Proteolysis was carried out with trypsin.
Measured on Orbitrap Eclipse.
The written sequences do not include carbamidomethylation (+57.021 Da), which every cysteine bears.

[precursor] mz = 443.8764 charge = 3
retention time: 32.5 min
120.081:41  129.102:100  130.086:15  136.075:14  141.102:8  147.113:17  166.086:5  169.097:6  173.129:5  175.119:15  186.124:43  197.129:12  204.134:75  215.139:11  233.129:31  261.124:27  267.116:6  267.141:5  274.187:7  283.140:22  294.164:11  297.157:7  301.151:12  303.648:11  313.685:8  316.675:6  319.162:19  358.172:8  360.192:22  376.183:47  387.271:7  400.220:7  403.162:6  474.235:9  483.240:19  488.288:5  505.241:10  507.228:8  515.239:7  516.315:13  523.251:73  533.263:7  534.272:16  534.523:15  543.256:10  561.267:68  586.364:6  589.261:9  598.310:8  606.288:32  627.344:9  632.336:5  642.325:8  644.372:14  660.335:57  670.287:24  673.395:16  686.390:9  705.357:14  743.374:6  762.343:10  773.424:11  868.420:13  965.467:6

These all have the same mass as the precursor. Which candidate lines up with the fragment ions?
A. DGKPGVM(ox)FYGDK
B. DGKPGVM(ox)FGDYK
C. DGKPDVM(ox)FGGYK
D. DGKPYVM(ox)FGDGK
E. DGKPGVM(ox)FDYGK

Option D.

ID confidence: confident, 99%
Ions assigned:
129.10 → y1-18
204.13 → y2
523.25 → y5
561.27 → b5
660.34 → b6
376.18 → y4
186.12 → y2-18
120.08 → imm. F
606.29 → y6-64
233.13 → internal-PY-28
261.12 → internal-PY
670.29 → y6
360.19 → internal-PYV
283.14 → b3-18
319.16 → y3
483.24 → y9-64(2+)
147.11 → y1
130.09 → y1-17
705.36 → y7-64
136.08 → imm. Y
868.42 → y8-64
301.15 → b3
543.26 → b5-18
505.24 → y5-18
507.23 → internal-PYVM(ox)
642.33 → b6-18
358.17 → y4-18
515.24 → y9(2+)
965.47 → y9-64
743.37 → b7-64
488.29 → internal-KPYV
632.34 → a6